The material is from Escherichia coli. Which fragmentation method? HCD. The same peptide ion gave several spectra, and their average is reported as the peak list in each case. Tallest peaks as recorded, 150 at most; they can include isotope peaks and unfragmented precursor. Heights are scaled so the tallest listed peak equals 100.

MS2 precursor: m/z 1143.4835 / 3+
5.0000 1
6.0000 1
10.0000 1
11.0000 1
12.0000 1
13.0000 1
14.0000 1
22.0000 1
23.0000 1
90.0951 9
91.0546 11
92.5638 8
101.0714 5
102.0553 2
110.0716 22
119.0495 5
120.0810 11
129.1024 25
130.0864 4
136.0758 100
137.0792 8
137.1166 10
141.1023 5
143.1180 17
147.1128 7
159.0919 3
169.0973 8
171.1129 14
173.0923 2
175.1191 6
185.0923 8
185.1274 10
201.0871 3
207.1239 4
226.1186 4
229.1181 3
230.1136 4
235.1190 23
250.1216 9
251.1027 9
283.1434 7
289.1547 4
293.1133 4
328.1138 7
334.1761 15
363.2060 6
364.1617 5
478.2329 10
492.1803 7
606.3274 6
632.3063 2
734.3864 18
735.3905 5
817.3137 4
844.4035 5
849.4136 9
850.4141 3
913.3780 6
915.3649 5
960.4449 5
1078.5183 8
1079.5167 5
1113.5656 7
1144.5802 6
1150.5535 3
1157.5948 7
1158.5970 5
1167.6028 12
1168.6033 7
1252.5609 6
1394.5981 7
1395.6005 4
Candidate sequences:
  AVYFPHQASN[Deamidated]YDPDYDYECATQDGAKDLCK	good, 85%
Monoisotopic mass: 3427.4285 Da; Intensity explained: 66%; Order not shown by the fragments: A1-V2, F4-D12, P13-E18, C19-A20, T21-Q22, G24-A25
Explained peaks: 147.11 = y1, 250.12 = y2, 363.21 = y3, 478.23 = y4, 606.33 = y5, 734.39 = y7, 849.41 = y8, 1078.52 = y10, 1252.56 = y12, 171.11 = b2, 334.18 = b3, 1394.60 = b12, 129.10 = y1-H2O, 130.09 = y1-NH3, 960.44 = y9-NH3, 143.12 = a2, 173.09 = internal-AT, 207.12 = internal-PH-CO, 229.12 = internal-DL, 230.11 = internal-TQ, 235.12 = internal-PH, 293.11 = internal-YE, 328.11 = internal-DPD, 101.07 = immonium Q, 102.06 = immonium E, 110.07 = immonium H, 120.08 = immonium F, 136.08 = immonium Y, 137.08 = immonium Y iso1, 735.39 = y7 iso1, 850.41 = y8 iso1, 1079.52 = y10 iso1, 1395.60 = b12 iso1